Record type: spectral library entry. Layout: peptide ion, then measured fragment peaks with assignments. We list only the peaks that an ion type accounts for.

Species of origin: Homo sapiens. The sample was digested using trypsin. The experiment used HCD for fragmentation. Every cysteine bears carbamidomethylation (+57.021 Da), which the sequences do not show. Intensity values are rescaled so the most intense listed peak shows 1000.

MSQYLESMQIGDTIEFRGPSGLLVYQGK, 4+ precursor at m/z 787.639
969.0098 ; intensité 1000 [y(18)²⁺]
104.0532 ; intensité 386 [imm(M)]
775.9186 ; intensité 369 [y(14)²⁺]
1025.5537 ; intensité 358 [y(19)²⁺]
101.0712 ; intensité 323 [imm(Q)]
136.0756 ; intensité 323 [imm(Y)]
495.2553 ; intensité 298 [y(4)]
883.4902 ; intensité 235 [y(16)²⁺ M+1]
347.1376 ; intensité 230 [b(3)]
940.4995 ; intensité 223 [y(17)²⁺]
832.4643 ; intensité 219 [y(15)²⁺]
882.9841 ; intensité 197 [y(16)²⁺]
120.0809 ; intensité 192 [imm(F)]
752.3285 ; intensité 173 [b(6)]
204.1341 ; intensité 165 [y(2)]
960.0016 ; intensité 162 [y(18)-H2O²⁺]
839.3561 ; intensité 160 [b(7)]
711.8996 ; intensité 137 [y(13)²⁺ M+1]
821.3422 ; intensité 135 [b(7)-H2O]
594.3268 ; intensité 135 [y(5)]
711.3980 ; intensité 133 [y(13)²⁺]
510.2010 ; intensité 130 [b(4)]
1098.4552 ; intensité 124 [b(9)]
219.0797 ; intensité 117 [b(2)]
191.0846 ; intensité 115 [a(2)]
623.2836 ; intensité 114 [b(5)]
260.1062 ; intensité 105 [int. MQ]
332.1935 ; intensité 98 [y(3)]
147.1127 ; intensité 95 [y(1)]
129.1023 ; intensité 93 [y(1)-H2O]
1081.0693 ; intensité 90 [y(20)-NH3²⁺]
102.0554 ; intensité 89 [imm(E)]
Confidence: 0.90

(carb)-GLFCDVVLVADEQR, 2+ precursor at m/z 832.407
929.5052 ; intensité 1000 [y(8)]
830.4370 ; intensité 909 [y(7)]
361.1870 ; intensité 660 [b(3)]
618.2841 ; intensité 642 [y(5)]
717.3528 ; intensité 573 [y(6)]
214.1188 ; intensité 545 [b(2)]
432.2204 ; intensité 506 [y(3)]
1303.6312 ; intensité 506 [y(11)]
423.1331 ; intensité 483 [int. FCD]
1143.6022 ; intensité 463 [y(10)]
1028.5735 ; intensité 347 [y(9)]
636.2449 ; intensité 341 [b(5)]
303.1779 ; intensité 334 [y(2)]
383.2654 ; intensité 325 [int. VLVA]
120.0808 ; intensité 243 [imm(F)]
175.1191 ; intensité 231 [y(1)]
375.1333 ; intensité 218 [int. CDV]
276.0650 ; intensité 210 [int. CD]
735.3134 ; intensité 201 [b(6)]
547.2474 ; intensité 187 [y(4)]
521.2188 ; intensité 155 [b(4)]
536.2175 ; intensité 123 [int. LFCD]
308.1061 ; intensité 120 [int. FC]
333.1934 ; intensité 116 [a(3)]
522.2013 ; intensité 106 [int. FCDV]
186.1237 ; intensité 100 [a(2)]
1450.6923 ; intensité 90 [y(12)]
286.1523 ; intensité 74 [y(2)-NH3]
601.2577 ; intensité 69 [y(5)-NH3]
213.1599 ; intensité 68 [int. VL]
133.0431 ; intensité 65 [imm(C(cam))]
474.2025 ; intensité 64 [int. CDVV]
1286.5996 ; intensité 54 [y(11)-NH3]
185.1657 ; intensité 52 [int. VL-CO]
158.0933 ; intensité 49 [y(1)-NH3]
834.3806 ; intensité 49 [b(7)]
414.2095 ; intensité 45 [y(3)-H2O]
316.1151 ; intensité 45 [int. ADE]
Confidence: 0.99

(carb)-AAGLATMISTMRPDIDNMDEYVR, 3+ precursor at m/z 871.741
243.1091 ; intensité 1000 [b(3)]
1129.5221 ; intensité 471 [y(19)²⁺]
356.1930 ; intensité 435 [b(4)]
977.9547 ; intensité 387 [y(16)²⁺]
1093.9995 ; intensité 383 [y(18)²⁺]
921.4109 ; intensité 314 [y(15)²⁺]
186.0876 ; intensité 304 [b(2)]
136.0759 ; intensité 252 [imm(Y)]
510.2679 ; intensité 222 [b(6)-H2O]
1043.4735 ; intensité 220 [y(17)²⁺]
566.2933 ; intensité 190 [y(4)]
175.1191 ; intensité 182 [y(1)]
201.1234 ; intensité 165 [int. IS]
115.0506 ; intensité 163 [b(1)]
427.2313 ; intensité 150 [b(5)]
926.4014 ; intensité 140 [y(7)]
877.8971 ; intensité 120 [y(14)²⁺]
641.3038 ; intensité 98 [b(7)-H2O]
1366.6007 ; intensité 92 [y(11)]
173.1287 ; intensité 89 [int. IS-CO]
762.3492 ; intensité 89 [y(12)²⁺ M+1]
1120.5051 ; intensité 87 [y(19)-H2O²⁺]
761.8513 ; intensité 86 [y(12)²⁺]
1154.5144 ; intensité 86 [y(9)]
328.1992 ; intensité 85 [a(4)]
102.0555 ; intensité 81 [imm(E)]
104.0533 ; intensité 81 [imm(M)]
242.1511 ; intensité 80 [int. AGL]
528.2770 ; intensité 80 [b(6)]
245.1308 ; intensité 67 [int. MI]
217.1349 ; intensité 63 [int. MI-CO]
Confidence: 0.99

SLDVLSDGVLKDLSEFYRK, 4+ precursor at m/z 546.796
173.1285 ; intensité 1000 [a(2)]
187.1077 ; intensité 540 [int. DV-CO]
120.0809 ; intensité 474 [imm(F)]
828.9314 ; intensité 464 [y(14)²⁺]
885.4745 ; intensité 320 [y(15)²⁺]
201.1233 ; intensité 310 [b(2)]
215.1027 ; intensité 241 [int. DV]
136.0756 ; intensité 237 [imm(Y)]
129.1022 ; intensité 159 [y(1)-H2O]
316.1502 ; intensité 137 [b(3)]
785.4162 ; intensité 129 [y(13)²⁺]
727.9031 ; intensité 113 [y(12)²⁺]
1057.5337 ; intensité 100 [y(8)]
363.1860 ; intensité 93 [y(5)-NH3²⁺]
102.0552 ; intensité 92 [imm(E)]
229.1185 ; intensité 90 [int. LD]
649.8669 ; intensité 83 [y(10)²⁺]
1185.6340 ; intensité 79 [y(9)]
613.3438 ; intensité 72 [y(4)]
415.2164 ; intensité 70 [b(4)]
147.1129 ; intensité 60 [y(1)]
742.3848 ; intensité 60 [y(5)]
328.1866 ; intensité 56 [int. LDV]
590.6497 ; intensité 55 [y(15)³⁺]
Confidence: 0.99